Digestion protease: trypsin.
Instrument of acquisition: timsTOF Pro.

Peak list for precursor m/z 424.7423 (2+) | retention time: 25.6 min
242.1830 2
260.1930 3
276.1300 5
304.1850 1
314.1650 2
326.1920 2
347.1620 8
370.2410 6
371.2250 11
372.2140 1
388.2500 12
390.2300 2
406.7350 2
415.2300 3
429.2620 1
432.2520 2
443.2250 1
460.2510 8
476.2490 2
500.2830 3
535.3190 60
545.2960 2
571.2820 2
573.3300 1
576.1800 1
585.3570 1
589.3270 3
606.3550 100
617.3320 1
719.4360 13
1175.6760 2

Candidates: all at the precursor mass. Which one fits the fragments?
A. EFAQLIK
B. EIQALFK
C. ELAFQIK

C, ELAFQIK.

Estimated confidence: 98%
Ions assigned: 242.1830 [y2-H2O], 260.1930 [y2], 276.1300 [internal FQ], 314.1650 [b3], 370.2410 [y3-H2O], 371.2250 [y3-NH3], 388.2500 [y3], 443.2250 [b4-H2O], 460.2510 [internal LAFQ], 535.3190 [y4], 571.2820 [b5-H2O], 589.3270 [y5-NH3], 606.3550 [y5], 719.4360 [y6]